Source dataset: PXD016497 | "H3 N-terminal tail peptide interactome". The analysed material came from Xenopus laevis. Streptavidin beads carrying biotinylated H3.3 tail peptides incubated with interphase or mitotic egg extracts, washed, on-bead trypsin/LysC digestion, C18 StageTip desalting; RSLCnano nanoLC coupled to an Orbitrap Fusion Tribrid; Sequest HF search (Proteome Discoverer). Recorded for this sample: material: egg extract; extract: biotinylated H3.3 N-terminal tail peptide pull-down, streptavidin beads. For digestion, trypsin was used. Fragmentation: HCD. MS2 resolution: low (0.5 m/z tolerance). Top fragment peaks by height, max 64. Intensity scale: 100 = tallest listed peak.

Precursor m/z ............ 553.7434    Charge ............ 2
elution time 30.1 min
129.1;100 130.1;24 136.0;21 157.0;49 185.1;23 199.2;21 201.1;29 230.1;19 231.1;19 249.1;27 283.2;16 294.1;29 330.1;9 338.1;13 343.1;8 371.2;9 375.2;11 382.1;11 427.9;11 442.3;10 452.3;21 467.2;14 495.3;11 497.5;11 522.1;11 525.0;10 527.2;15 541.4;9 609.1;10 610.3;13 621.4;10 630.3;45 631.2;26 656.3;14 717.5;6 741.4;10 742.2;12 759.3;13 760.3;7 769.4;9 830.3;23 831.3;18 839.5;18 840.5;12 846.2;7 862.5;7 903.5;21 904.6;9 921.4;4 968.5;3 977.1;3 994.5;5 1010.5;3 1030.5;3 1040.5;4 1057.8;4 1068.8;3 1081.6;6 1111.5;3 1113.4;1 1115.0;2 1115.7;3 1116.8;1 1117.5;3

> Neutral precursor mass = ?
(m/z − 1.00728) × 2 = 1105.472 Da.

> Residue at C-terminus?
The residue is arginine (R).

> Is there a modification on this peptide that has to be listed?
None to report.

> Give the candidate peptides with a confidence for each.
EFAEYEYR (near certain)

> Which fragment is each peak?
Y immonium (136.0), y1-H2O (157.0), a2 (249.1), b3-H2O (330.1), y2 (338.1), y3 (467.2), y4 (630.3), y5 (759.3), y5 13C (760.3), y6 (830.3)

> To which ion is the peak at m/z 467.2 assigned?
Assignment for m/z 467.2: y3, i.e. the last 3 residues (EYR), charge 1+.

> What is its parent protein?
Protein LSM14 homolog A-B (lsm14a-b, Q8AVJ2), residues 457 to 464 (shared; other genes: 1).